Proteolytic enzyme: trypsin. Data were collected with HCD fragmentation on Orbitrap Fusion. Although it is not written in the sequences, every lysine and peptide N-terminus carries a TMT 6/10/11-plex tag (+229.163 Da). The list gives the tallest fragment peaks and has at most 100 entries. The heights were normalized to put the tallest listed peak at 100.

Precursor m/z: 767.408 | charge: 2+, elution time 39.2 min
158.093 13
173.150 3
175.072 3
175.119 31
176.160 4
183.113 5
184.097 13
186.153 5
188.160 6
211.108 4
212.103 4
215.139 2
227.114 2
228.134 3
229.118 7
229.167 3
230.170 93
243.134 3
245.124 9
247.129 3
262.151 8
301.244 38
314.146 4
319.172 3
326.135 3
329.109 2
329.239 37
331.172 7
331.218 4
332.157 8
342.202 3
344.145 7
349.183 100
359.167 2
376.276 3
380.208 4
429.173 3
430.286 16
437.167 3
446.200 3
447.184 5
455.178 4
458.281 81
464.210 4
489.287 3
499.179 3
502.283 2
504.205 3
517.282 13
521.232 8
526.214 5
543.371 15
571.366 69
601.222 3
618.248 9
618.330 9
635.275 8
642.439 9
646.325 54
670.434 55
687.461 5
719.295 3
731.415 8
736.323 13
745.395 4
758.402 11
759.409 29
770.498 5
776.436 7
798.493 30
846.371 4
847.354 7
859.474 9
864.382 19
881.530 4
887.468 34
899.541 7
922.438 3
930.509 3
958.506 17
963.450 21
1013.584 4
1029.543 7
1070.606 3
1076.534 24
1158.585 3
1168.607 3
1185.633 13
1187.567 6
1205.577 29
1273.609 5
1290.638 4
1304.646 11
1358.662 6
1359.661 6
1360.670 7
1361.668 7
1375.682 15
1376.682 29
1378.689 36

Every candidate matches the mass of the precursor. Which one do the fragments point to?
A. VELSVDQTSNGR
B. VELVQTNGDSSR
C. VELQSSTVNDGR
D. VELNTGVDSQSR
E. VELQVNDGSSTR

The answer is VELVQTNGDSSR, option B.

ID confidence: 0.99
Ions assigned:
ion	m/z
y_1	175.119
y_2	262.151
y_3	349.183
y_4	464.210
y_5	521.232
y_6	635.275
y_7	736.323
y_8	864.382
y_9	963.450
y_10	1076.534
y_11	1205.577
b_1	329.239
b_2	458.281
b_3	571.366
b_4	670.434
b_5	798.493
b_6	899.541
b_7	1013.584
b_8	1070.606
b_9	1185.633
y_1-NH3	158.093
y_2-NH3	245.124
y_3-H2O	331.172
y_3-NH3	332.157
y_4-H2O	446.200
y_4-NH3	447.184
y_5-NH3	504.205
y_6-NH3	618.248
y_7-NH3	719.295
y_8-H2O	846.371
y_8-NH3	847.354
y_11-H2O	1187.567
b_6-H2O	881.530
b_9-NH3	1168.607
a_1	301.244
a_2	430.286
a_3	543.371
a_4	642.439
a_5	770.498
precursor-H2O++	758.402
internal-SS	175.072
internal-EL-CO	215.139
internal-VQ	228.134
internal-EL	243.134
internal-ELV	342.202
tag ion	230.170